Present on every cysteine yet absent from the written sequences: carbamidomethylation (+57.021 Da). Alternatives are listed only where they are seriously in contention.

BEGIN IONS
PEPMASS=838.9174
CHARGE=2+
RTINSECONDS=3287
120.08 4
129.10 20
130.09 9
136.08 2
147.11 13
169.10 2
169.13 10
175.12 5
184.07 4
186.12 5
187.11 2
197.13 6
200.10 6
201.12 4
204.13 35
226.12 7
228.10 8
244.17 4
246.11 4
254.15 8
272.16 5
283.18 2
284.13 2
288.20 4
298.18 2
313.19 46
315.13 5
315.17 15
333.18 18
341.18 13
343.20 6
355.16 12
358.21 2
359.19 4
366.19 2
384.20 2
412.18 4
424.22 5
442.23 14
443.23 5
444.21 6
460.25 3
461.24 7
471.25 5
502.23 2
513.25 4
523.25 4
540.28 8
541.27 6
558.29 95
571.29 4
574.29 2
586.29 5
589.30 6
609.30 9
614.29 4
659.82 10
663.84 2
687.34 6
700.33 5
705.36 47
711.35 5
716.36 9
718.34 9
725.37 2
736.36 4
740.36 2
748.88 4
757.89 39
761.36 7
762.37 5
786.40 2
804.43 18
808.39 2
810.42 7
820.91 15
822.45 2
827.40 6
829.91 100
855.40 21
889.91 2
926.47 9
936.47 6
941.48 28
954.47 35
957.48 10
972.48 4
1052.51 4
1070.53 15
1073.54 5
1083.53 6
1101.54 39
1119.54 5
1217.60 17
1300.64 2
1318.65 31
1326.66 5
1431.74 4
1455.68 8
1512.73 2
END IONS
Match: SGTLTFEHVFPQEGK - 0.99
Modifications: none; Chemical formula: C76H113N19O24; Mass error: -0.2 ppm; Backbone bonds with an ion: 12 of 14; Stretches of unproven order: S1-T3
Peaks accounted for: 147.11 (y1+) | 204.13 (y2+) | 333.18 (y3+) | 461.24 (y4+) | 558.29 (y5+) | 705.36 (y6+) | 804.43 (y7+) | 941.48 (y8+) | 471.25 (y8++) | 1070.53 (y9+) | 1217.60 (y10+) | 609.30 (y10++) | 1318.65 (y11+) | 659.82 (y11++) | 1431.74 (y12+) | 246.11 (b3+) | 359.19 (b4+) | 972.48 (b9+) | 1119.54 (b10+) | 129.10 (y1-H2O+) | 130.09 (y1-NH3+) | 186.12 (y2-H2O+) | 187.11 (y2-NH3+) | 315.17 (y3-H2O+) | 443.23 (y4-H2O+) | 444.21 (y4-NH3+) | 540.28 (y5-H2O+) | 541.27 (y5-NH3+) | 687.34 (y6-H2O+) | 1052.51 (y9-H2O+) | 1300.64 (y11-H2O+) | 757.89 (y13-H2O++) | 228.10 (b3-H2O+) | 341.18 (b4-H2O+) | 442.23 (b5-H2O+) | 589.30 (b6-H2O+) | 718.34 (b7-H2O+) | 855.40 (b8-H2O+) | 954.47 (b9-H2O+) | 1101.54 (b10-H2O+) | 1326.66 (b12-H2O+) | 1455.68 (b13-H2O+) | 829.91 (prec-H2O++) | 226.12 (internal PQ) | 254.15 (internal GTL-H2O) | 272.16 (internal GTL) | 315.13 (internal QEG) | 355.16 (internal PQE) | 384.20 (internal HVF) | 412.18 (internal PQEG) | 502.23 (internal FPQE) | 513.25 (internal FEHV) | 120.08 (immonium F)

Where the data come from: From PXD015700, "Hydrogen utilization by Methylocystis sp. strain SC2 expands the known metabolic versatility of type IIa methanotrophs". Sample species: Methylocystis hydrogenophila. Conditions of this sample: strain: SC2; material: cells. The proteins underwent trypsin digestion. Measurements were performed with Q Exactive as the instrument.